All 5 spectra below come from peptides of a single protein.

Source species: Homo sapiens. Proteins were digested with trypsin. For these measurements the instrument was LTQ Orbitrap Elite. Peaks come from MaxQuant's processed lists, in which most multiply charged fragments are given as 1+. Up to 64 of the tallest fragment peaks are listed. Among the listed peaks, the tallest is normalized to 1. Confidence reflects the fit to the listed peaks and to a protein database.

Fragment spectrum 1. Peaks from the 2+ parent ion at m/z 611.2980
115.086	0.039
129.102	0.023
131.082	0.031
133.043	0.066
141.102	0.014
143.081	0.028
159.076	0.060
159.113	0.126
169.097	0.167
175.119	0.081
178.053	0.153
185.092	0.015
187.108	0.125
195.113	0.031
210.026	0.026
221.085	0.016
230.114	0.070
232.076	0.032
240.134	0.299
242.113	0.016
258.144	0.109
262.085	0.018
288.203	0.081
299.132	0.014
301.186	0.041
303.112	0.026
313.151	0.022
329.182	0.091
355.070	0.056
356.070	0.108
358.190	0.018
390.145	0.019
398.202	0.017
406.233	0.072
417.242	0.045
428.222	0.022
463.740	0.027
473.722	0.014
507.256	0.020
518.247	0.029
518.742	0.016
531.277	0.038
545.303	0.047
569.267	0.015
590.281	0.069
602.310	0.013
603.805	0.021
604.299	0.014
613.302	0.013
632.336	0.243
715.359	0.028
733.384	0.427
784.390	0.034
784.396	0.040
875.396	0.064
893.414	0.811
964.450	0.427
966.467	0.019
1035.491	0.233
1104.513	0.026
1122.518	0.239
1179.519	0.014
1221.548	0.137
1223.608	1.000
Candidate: VSAAC(cam)TSQELR
Confidence in the match: 99%
Also possible: none
Explained peaks: AA-CO internal (115.086), SA-CO internal (131.082), Imm-C(cam) (133.043), AA internal (143.081), SA internal (159.076), a2 (159.113), b2-H2O (169.097), y1 (175.119), b2 (187.108), SAA internal (230.114), AC(cam) internal (232.076), b3-H2O (240.134), b3 (258.144), C(cam)T internal (262.085), y2 (288.203), a4 (301.186), AAC(cam) internal (303.112), b4 (329.182), y6-H2O++ (358.190), SAAC(cam) internal (390.145), y3 (417.242), y8-H2O++ (473.722), y9++ (518.247), y4 (545.303), y5 (632.336), y6 (733.384), y7-H2O (875.396), y7 (893.414), y8 (964.450), y9 (1035.491), y10-H2O (1104.513), y10 (1122.518)

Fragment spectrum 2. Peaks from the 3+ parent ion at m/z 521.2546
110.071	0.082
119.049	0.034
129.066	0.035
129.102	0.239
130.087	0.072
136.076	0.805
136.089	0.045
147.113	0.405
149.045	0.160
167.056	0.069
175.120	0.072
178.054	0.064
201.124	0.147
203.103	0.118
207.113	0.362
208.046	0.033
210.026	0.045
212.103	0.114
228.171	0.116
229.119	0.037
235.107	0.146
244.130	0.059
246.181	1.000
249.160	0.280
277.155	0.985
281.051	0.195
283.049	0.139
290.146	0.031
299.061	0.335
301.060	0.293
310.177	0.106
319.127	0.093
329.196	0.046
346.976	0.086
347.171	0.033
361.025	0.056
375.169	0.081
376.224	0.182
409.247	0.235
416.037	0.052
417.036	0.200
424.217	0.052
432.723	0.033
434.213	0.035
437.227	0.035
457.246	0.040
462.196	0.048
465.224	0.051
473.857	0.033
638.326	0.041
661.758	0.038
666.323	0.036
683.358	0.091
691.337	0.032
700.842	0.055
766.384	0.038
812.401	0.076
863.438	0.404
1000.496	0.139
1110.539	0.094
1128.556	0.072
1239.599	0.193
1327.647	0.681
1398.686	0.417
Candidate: YAAQQHPQAAASYR
Confidence in the match: 99%
Also possible: none
Explained peaks: Imm-H (110.071), Imm-Y (136.076), y1 (175.120), a2 (207.113), b2 (235.107), HPQA internal (434.213), AQQH internal (465.224), y6 (638.326), y13-NH3++ (691.337), y7 (766.384), y8 (863.438), y9 (1000.496), y10-H2O (1110.539), y10 (1128.556), y12 (1327.647), y13 (1398.686)

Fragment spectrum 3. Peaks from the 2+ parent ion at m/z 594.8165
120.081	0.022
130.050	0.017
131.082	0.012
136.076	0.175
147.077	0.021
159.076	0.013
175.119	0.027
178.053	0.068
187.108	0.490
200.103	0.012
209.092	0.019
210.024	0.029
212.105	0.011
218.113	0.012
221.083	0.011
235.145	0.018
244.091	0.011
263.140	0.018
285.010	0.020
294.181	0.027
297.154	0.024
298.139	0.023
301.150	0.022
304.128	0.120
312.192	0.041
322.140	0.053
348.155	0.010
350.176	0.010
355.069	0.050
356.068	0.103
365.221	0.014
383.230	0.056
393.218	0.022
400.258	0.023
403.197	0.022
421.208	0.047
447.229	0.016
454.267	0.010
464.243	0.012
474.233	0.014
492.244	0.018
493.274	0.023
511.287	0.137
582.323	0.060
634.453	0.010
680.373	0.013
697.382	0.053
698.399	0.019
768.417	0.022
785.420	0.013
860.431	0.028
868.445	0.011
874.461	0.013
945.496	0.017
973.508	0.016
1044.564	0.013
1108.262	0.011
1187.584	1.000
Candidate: ASYVAPLTAQPA
Confidence in the match: 99%
Also possible: none
Explained peaks: a2 (131.082), Imm-Y (136.076), b2 (159.076), y2 (187.108), PLT-H2O internal (294.181), y3-H2O (297.154), y3-NH3 (298.139), TAQ internal (301.150), b3-H2O (304.128), PLT internal (312.192), b3 (322.140), APLT internal (383.230), b4-H2O (403.197), b4 (421.208), b5-H2O (474.233), b5 (492.244), PLTAQ internal (511.287), y6-H2O (582.323), y7 (697.382), y8 (768.417), b8-H2O (785.420), b9 (874.461)

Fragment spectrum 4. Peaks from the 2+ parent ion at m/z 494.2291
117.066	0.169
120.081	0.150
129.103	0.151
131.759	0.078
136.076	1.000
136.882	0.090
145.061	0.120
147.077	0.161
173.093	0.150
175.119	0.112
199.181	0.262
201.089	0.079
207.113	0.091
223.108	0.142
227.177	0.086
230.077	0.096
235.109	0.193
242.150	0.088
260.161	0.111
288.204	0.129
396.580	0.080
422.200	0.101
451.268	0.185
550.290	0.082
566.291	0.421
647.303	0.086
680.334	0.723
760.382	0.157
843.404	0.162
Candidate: GSYNDYLR
Confidence in the match: 99%
Also possible: none
Explained peaks: a2 (117.066), Imm-Y (136.076), b2 (145.061), y1 (175.119), ND internal (230.077), y2 (288.204), y6++ (422.200), y3 (451.268), y4 (566.291), y5 (680.334), y6 (843.404)

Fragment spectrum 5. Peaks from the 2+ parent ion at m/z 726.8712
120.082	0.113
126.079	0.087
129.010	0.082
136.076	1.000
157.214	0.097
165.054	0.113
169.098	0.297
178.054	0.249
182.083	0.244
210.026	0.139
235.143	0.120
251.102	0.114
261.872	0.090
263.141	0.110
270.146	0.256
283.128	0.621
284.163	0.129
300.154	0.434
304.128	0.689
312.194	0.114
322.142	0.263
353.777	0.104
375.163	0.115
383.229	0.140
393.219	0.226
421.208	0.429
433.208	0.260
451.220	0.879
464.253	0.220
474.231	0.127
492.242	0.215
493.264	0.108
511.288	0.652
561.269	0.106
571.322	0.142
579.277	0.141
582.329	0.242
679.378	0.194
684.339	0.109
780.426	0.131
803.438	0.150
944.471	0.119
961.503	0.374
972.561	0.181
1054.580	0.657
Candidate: ASYVAPLTAQPATY
Confidence in the match: 99%
Also possible: none
Explained peaks: Imm-Y (136.076), AP internal (169.098), y1 (182.083), YV-CO internal (235.143), SY internal (251.102), YV internal (263.141), PAT internal (270.146), y2 (283.128), b3-H2O (304.128), PLT internal (312.194), b3 (322.142), APLT internal (383.229), b4 (421.208), y4-H2O (433.208), y4 (451.220), a5 (464.253), b5-H2O (474.231), b5 (492.242), PLTAQ internal (511.288), y5-H2O (561.269), y5 (579.277), b8 (803.438), y9-NH3 (944.471), y9 (961.503)

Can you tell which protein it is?
RNA-binding protein 14 (RBM14, Q96PK6).

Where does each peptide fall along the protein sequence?
VSAACTSQELR (86-96), ASYVAPLTAQPA (224-235), ASYVAPLTAQPATY (224-237), YAAQQHPQAAASYR (528-541), GSYNDYLR (650-657).

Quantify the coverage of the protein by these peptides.
The protein has 669 residues and they cover 47 of them (7%).